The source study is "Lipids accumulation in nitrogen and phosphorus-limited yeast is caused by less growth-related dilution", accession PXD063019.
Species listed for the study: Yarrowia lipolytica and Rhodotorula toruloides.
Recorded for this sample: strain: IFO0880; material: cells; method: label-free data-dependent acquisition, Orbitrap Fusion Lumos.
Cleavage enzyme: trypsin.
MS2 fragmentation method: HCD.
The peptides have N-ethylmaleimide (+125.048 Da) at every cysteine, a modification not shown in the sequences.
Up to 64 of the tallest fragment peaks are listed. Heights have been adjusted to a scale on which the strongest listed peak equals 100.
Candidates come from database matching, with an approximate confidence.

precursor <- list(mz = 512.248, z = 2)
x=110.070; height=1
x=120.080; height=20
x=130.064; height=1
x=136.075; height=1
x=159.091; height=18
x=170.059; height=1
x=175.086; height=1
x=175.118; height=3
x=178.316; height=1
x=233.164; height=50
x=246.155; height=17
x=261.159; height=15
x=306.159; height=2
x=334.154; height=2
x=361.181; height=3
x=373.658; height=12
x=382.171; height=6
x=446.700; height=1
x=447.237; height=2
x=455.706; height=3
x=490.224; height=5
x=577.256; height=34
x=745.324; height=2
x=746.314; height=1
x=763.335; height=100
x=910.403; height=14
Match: LFWSEDAR
Confidence: very high, 99%
Modified residues: none; Matched intensity: 98%; Backbone bonds with an ion: 7 of 7; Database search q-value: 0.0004; Neutral mass: 1022.481 Da
Fragment assignments: y1 = 175.118, y2 = 246.155, y3 = 361.181, y4 = 490.224, y5 = 577.256, y6 = 763.335, y6^2+ = 382.171, y7 = 910.403, y7^2+ = 455.706, b2 = 261.159, b3 = 447.237, y6-H2O = 745.324, y6-NH3 = 746.314, y6-NH3^2+ = 373.658, y7-H2O^2+ = 446.700, a2 = 233.164, int(FW-CO) = 306.159, int(FW) = 334.154, immonium F = 120.080, immonium W = 159.091